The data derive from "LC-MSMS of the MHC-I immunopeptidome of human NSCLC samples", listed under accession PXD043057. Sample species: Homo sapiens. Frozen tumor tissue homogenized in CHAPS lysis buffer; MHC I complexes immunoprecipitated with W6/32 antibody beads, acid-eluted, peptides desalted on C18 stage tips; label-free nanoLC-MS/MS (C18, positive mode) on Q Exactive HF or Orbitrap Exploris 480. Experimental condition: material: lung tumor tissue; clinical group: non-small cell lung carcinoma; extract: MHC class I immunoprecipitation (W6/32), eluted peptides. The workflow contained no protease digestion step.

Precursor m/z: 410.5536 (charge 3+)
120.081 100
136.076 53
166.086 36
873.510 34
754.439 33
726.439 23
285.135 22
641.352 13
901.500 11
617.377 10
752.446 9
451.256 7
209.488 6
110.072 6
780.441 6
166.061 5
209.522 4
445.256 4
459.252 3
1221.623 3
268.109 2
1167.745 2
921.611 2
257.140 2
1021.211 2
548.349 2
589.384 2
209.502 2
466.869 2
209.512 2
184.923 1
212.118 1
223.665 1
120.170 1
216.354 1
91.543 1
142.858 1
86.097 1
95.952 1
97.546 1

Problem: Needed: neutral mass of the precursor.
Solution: Multiplying (m/z − 1.00728) by 3 gives a neutral mass of 1228.639 Da.

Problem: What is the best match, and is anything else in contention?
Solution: {"FHISRLFYF": "99%"}

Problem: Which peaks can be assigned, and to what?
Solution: {"86.10": "L/I immonium", "110.07": "H immonium", "120.08": "F immonium", "136.08": "Y immonium", "166.09": "y1", "257.14": "a2", "285.14": "b2", "451.26": "b7(2+)", "641.35": "b5", "726.44": "a6", "754.44": "b6", "873.51": "a7", "901.50": "b7"}

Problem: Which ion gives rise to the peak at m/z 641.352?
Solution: The ion b5 gives the peak at m/z 641.352; it corresponds to the first 5 residues (FHISR), charge 1+.

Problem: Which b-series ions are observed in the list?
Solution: b2, b5, b6 and b7.